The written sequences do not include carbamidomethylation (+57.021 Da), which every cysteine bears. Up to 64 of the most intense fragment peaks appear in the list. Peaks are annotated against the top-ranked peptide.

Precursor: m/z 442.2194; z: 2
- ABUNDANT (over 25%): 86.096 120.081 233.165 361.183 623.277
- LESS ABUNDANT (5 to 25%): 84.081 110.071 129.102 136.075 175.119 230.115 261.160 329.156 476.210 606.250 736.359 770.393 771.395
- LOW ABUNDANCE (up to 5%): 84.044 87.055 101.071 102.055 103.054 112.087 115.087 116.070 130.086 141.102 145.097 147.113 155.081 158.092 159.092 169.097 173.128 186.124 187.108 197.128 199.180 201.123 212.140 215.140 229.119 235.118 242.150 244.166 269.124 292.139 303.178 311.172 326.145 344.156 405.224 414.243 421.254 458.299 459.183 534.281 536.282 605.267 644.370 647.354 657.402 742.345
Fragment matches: y1 +R at 175.119; y3 +GE at 361.183; y4 +D at 476.210; y5 +F at 623.277; y6 +L at 736.359; b2 +FL at 261.160; y1-NH3 at 158.092; y3-NH3 at 344.156; y4-NH3 at 459.183; y5-H2O at 605.267; y5-NH3 at 606.250; a2 at 233.165; imm. E-H2O at 84.044; imm. L/I at 86.096; imm. E at 102.055; imm. R-NH3 at 112.087; imm. F at 120.081
Best candidate: FLFDGER (prob. 99%)
Elemental formula: C41H58N10O12
Monoisotopic mass: 882.4236 Da
Precursor mass error: +0.8 ppm
Matched intensity: 71%
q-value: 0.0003
Protein match: Small ubiquitin family modifier, putative (TGME49_266460, A0A125YUS8)
Species: Toxoplasma gondii
Neutral mass: 882.424 Da

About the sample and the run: Source organism: Toxoplasma gondii ME49. The sample: strain: ME49; extract: in-gel tryptic digest. Digested with trypsin. Spectra were acquired on Orbitrap Eclipse.